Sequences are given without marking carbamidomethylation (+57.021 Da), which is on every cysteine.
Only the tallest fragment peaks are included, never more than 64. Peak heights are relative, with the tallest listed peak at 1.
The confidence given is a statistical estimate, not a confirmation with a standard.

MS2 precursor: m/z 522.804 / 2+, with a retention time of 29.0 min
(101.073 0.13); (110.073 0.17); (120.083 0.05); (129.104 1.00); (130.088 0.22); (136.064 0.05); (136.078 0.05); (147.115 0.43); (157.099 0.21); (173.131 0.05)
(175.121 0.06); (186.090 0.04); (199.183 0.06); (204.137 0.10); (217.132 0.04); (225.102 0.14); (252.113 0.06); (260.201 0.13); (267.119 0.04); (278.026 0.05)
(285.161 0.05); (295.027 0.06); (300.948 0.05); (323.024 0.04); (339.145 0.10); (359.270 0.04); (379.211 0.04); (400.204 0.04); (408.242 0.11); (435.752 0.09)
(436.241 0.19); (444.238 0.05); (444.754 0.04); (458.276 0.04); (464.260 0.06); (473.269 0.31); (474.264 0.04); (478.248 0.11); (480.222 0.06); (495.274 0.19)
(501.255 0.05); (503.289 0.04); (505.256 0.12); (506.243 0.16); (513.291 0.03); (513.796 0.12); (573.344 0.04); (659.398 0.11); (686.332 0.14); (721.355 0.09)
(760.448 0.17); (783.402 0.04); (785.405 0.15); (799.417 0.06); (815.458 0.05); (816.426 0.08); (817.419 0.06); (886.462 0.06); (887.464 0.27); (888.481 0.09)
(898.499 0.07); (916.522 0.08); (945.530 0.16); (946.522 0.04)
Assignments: y1 +K = 147.115, y2 +I = 260.201, y3 +V = 359.270, y5 +HY = 659.398, y6 +T = 760.448, y7^2 +Q = 444.754, y8 +G = 945.530, y8^2 = 473.269, b2 +VG = 157.099, b3 +Q = 285.161, b6 +THY = 686.332, b7 +V = 785.405, b8 +I = 898.499, y1-NH3 = 130.088, y7-H2O^2 = 435.752, y7-NH3^2 = 436.241, y8-H2O^2 = 464.260, b5-H2O = 505.256, b5-NH3 = 506.243, a2 = 129.104, precursor-H2O^2 = 513.796, int(GQ) = 186.090, int(HYV) = 400.204, int(THYV) = 501.255, int(HYVI) = 513.291, Q immonium = 101.073, H immonium = 110.073, Y immonium = 136.078
Candidate sequences:
1) VGQTHYVIK [99%]
Calculated mass: 1043.5764 Da; Share of listed intensity explained: 63%; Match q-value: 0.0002; Source protein: Putative SNF2 family N-terminal domain protein (BTBSAS_190028, A0A2X0QGL6); Species: Brochothrix thermosphacta; Precursor neutral mass: 1043.593 Da; Order not shown by the fragments: H5-Y6

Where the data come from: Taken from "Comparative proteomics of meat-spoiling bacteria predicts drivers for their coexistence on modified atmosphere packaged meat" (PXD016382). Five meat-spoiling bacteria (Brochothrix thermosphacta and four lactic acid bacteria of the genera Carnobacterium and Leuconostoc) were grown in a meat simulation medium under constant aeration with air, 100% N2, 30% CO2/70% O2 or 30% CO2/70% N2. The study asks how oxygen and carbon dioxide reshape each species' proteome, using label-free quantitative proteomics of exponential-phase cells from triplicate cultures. The sample: material: bacterial cells; medium: meat simulation medium; time: exponential growth phase. Digestion enzyme: trypsin. Note that the data were acquired on Q Exactive HF-X with HCD fragmentation.